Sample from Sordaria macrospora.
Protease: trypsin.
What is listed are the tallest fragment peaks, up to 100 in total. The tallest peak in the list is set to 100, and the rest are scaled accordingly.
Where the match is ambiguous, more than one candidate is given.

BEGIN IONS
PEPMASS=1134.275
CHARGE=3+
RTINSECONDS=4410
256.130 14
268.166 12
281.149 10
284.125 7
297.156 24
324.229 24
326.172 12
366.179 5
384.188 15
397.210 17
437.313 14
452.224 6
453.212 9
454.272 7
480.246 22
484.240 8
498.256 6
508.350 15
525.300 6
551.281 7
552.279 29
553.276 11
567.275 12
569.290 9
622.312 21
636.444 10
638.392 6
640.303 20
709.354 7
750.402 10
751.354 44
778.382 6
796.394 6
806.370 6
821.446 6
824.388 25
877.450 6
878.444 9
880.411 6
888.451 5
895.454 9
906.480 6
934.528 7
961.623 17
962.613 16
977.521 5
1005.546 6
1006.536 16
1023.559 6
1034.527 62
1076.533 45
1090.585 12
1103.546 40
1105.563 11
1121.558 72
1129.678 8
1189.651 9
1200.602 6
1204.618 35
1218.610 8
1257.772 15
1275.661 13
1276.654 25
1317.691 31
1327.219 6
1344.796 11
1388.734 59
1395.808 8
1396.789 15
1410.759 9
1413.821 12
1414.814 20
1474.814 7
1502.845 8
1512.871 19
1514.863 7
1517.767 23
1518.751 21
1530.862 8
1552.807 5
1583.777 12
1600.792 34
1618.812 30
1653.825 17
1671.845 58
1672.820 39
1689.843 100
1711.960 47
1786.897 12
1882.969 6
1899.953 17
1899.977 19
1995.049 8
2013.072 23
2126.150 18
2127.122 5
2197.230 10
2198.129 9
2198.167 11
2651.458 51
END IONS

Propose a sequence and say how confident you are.
1. ATAAHTSPSPISPVAETAPIILAKPVEPAQSSVY: 99%

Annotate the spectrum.
268.17: int PVA | 281.15: y2 | 297.16: b4-H2O | 324.23: int PII | 326.17: int PVE | 384.19: int PAQS | 397.21: int PVAE | 437.31: int PIIL | 452.22: b5 | 498.26: int PVAET | 508.35: int PIILA | 552.28: b12-H2O++ | 553.28: b6 | 569.29: int PVAETA | 636.44: int PIILAK | 640.30: b7 | 751.35: y7 | 796.39: a9 | 806.37: b9-H2O | 824.39: b9 | 880.41: y8 | 1006.54: a11 | 1034.53: b11 | 1076.53: y10 | 1103.55: b12-H2O | 1121.56: b12 | 1200.60: b13-H2O | 1204.62: y11 | 1218.61: b13 | 1275.66: y12 | 1317.69: b14 | 1388.73: b15 | 1517.77: b16 | 1600.79: b17-H2O | 1618.81: b17 | 1671.85: b18-H2O | 1689.84: b18 | 1711.96: y16 | 1786.90: b19 | 1899.98: b20 | 1995.05: b21-H2O | 2013.07: b21 | 2126.15: b22

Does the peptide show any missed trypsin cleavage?
No missed cleavages.

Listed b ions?
b5, b6, b7, b9, b11, b12, b13, b14, b15, b16, b17, b18, b19, b20, b21 and b22.

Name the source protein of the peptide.
glucosamine-6-phosphate deaminase (SMACR_03835, A0A8S8ZHP8), residues 296 to 329.